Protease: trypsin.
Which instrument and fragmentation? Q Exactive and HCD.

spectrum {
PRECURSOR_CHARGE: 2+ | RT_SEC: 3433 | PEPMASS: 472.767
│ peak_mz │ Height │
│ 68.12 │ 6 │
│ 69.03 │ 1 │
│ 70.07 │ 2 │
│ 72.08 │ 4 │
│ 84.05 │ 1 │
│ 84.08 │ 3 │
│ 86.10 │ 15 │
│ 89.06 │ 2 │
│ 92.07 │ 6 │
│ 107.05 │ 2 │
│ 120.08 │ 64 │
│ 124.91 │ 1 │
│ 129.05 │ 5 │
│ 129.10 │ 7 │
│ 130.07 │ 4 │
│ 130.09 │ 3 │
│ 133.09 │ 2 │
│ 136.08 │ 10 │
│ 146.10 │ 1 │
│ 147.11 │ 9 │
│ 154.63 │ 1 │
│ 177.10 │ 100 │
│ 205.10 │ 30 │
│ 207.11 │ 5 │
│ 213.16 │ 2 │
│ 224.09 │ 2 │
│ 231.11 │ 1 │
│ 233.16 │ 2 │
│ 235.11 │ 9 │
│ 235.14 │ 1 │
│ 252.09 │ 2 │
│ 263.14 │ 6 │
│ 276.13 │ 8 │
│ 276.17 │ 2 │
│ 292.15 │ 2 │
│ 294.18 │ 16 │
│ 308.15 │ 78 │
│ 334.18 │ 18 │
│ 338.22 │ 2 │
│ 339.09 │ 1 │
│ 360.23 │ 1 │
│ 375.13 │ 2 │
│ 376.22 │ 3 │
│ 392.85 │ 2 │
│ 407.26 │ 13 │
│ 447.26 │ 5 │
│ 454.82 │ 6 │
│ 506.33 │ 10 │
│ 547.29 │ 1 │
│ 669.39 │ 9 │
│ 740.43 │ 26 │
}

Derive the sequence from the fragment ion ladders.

Given a precursor m/z of 472.767 and a charge of 2+, the neutral mass equals 943.519 Da.

y ladder, read from the C-terminal end, beginning with water plus a proton (19.018):
y1 147.11: +128.09 = K
y2 294.18: +147.07 = F
y3 407.26: +113.08 = L/I
y4 506.33: +99.07 = V
y5 669.39: +163.06 = Y
y6 740.43: +71.04 = A
From the last y ion to the intact peptide (MH+): 204.10 = possibly F + G (order not shown)

b-ion ladder, read starting at the N-terminus, from a single proton (1.007):
b2 205.10: +204.09 = possibly F + G (order not shown)
b3 276.13: +71.03 = A

Together the steps give {204.09}AYVLFK, with each open stretch written as its mass. Leu and Ile weigh the same, so both are written L.

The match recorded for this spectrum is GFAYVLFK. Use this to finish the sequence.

204.09 = GF (calculated 204.090)
Whole peptide: calculated 943.517 Da, measured 943.519.

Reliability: 99%
Fragment matches: imm(V) at 72.08 | imm(K-NH3) at 84.08 | imm(L/I) at 86.10 | imm(F) at 120.08 | y1-H2O at 129.10 | y1-NH3 at 130.09 | imm(Y) at 136.08 | y1 at 147.11 | a2 at 177.10 | b2 at 205.10 | internal AY-CO at 207.11 | internal VL at 213.16 | internal AY at 235.11 | internal YV-CO at 235.14 | internal YV at 263.14 | b3 at 276.13 | y2-H2O at 276.17 | y2 at 294.18 | internal AYV at 334.18 | internal VLF at 360.23 | internal YVL at 376.22 | y3 at 407.26 | internal AYVL at 447.26 | y4 at 506.33 | y5 at 669.39 | y6 at 740.43